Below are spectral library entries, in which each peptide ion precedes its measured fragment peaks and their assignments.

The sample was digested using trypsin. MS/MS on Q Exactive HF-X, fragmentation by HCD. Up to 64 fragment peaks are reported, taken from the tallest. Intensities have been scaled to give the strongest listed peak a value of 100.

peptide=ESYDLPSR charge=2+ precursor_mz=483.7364
102.057 8 a1
110.073 9
126.057 6
129.104 14
130.088 6
136.078 88 imm. Y
143.120 9
147.115 10
161.094 5
171.079 15
173.058 4
175.121 23 y1
185.167 5
189.090 18 a2
197.131 5
199.074 15 b2-H2O
201.126 5
217.085 9 b2
218.153 5
223.111 7 int SY-CO
226.122 4
232.144 5
235.147 6
251.106 5 int SY
262.154 7 y2
269.091 5
279.101 16 int YD
297.160 7
316.134 6
323.140 7
325.155 8
334.144 4
340.166 5
341.150 11
341.197 4 y3-H2O
342.182 7 y3-NH3
344.128 6
349.155 6
353.148 5
359.208 100 y3
362.139 10 b3-H2O
367.165 14
368.162 6
394.176 9
410.259 4
411.243 6
412.188 30
413.197 4
422.171 5
428.267 99
431.161 12
440.183 21
455.323 4
466.234 5
472.294 45 y4
477.168 20 b4-H2O
511.258 6
527.337 48
587.322 43 y5
598.376 12
608.359 4
624.328 6
750.388 18 y6
837.418 5 y7
Posterior probability: 99%

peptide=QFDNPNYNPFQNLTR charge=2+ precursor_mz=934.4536
101.073 13 a1
103.833 6
120.082 16 imm. F
129.104 9
175.121 14 y1
212.105 19 int NP
230.080 12 int DN
230.132 8
231.115 23
248.142 29 a2
258.127 8 b2-H2O
259.111 13 b2-NH3
261.159 8
273.130 9
276.138 20 b2
276.171 14 y2
300.935 6
357.181 14
362.208 16
372.198 11
373.155 13 b3-H2O
374.140 10 b3-NH3
375.174 6 int PNY
389.263 7
391.165 11 b3
399.230 8
441.224 16
443.162 17
459.215 7
460.190 8
470.175 6
472.190 7
487.197 20 b4-H2O
488.185 18 b4-NH3
489.217 13 int NPNY
503.301 18 y4
505.210 13 b4
554.310 7
555.311 13
562.327 6
563.330 9
631.361 13 y5
674.363 8
682.361 17
682.851 14
699.282 9 b6-NH3
778.432 7 y6
791.439 20
862.345 13 b7-NH3
875.484 100 y7
892.488 23
916.518 6
916.941 8
917.437 16
918.467 10
925.448 31 parent-H2O++
925.946 48 parent-NH3++
989.529 57 y8
1152.595 23 y9
1266.636 12 y10
1363.693 61 y11
1477.731 9 y12
1592.769 9 y13
1593.771 10 y13 isotope
Posterior probability: 99%

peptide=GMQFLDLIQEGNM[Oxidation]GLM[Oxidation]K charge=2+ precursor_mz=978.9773
101.073 29 imm. Q
120.082 19 imm. F
136.077 24
147.115 12 y1
161.076 10 a2
170.094 41
189.072 15 b2
218.099 40
233.131 19
246.094 70
248.166 10
260.109 10
261.127 58
276.138 20
291.173 14
294.152 14 y2
300.104 11 b3-NH3
317.132 100 b3
332.165 21
348.141 11
357.126 11
360.196 33
368.165 14
374.153 25
403.238 12
407.274 15
419.180 14
431.234 13
436.208 11 a4
439.203 12
456.193 15
464.202 24 b4
464.263 10 y4
476.201 14
504.186 12
521.223 14
577.287 14 b5
692.305 12
718.362 15 y7-CH4SO
738.298 12
782.361 24 y7
805.398 22 b7
847.406 13 y8-CH4SO
864.411 18
910.482 100
956.555 43
958.417 12
960.017 15
975.469 18 y9-CH4SO
1022.442 21 y9-NH3
1039.468 34 y9
1088.553 17 y10-CH4SO
1090.078 43
1125.599 16
1126.645 25
1127.666 12
1152.552 26 y10
1265.641 14 y11
1316.668 16 y12-CH4SO
1364.772 10
1380.668 20 y12
1493.748 10 y13
1819.962 24
1821.921 12
Posterior probability: 99%

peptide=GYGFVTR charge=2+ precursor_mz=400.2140
102.057 3
120.083 6 imm. F
129.104 1
136.078 58 imm. Y
158.094 2 y1-NH3
159.094 1
173.131 1 int VT-CO
175.121 14 y1
177.105 6 int GF-CO
193.084 2
193.100 99 a2
199.111 1
201.126 3 int VT
205.100 4 int GF
219.153 1
221.095 15 b2
227.105 2
244.112 1
250.175 2
251.106 1
259.143 7 y2-NH3
271.146 1
276.170 7 y2
278.117 6 b3
284.128 1
300.942 2
304.169 2 int GFV
358.213 3 y3-NH3
373.261 2
375.240 19 y3
376.694 1
391.208 11 parent-H2O++
397.194 1
402.288 1
405.218 1 int GFVT
417.369 1
442.215 2
470.211 1
499.342 8
522.310 12 y4
561.316 1 y5-H2O
562.305 2 y5-NH3
579.332 100 y5
600.393 3
628.388 2
687.425 3
727.457 1
Posterior probability: 99%

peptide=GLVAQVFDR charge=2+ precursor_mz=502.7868
101.073 7 imm. Q
104.054 5
110.073 4
120.082 28 imm. F
129.104 11
130.088 4
136.064 4
136.078 10
143.120 63 a2
147.115 10
159.079 3
171.115 58 b2
173.094 3
173.131 6
175.121 35 y1
183.115 3
185.167 7 int LV-CO
191.120 8
199.183 3
200.106 9 int AQ
200.142 6 int QV-CO
201.127 4
202.085 3
203.124 9
205.120 3
213.162 3 int LV
215.142 3
217.140 9
219.116 6
225.162 12
228.136 6 int QV
230.080 10
243.137 3
270.184 31 b3
271.184 5
290.150 7 y2
299.175 8 int VAQ
300.934 4
309.184 14
323.673 7 y5-H2O++
329.149 4
332.677 3 y5++
341.224 7 b4
420.195 3 y3-NH3
437.220 24 y3
463.782 3
476.267 19
484.248 3
485.301 4
536.290 35 y4
551.292 4
570.344 4
571.346 4
646.340 5 y5-H2O
647.320 10 y5-NH3
664.350 42 y5
676.387 20
700.354 4
735.387 100 y6
760.428 10
761.417 3
775.454 8
829.510 3
834.458 32 y7
Posterior probability: 99%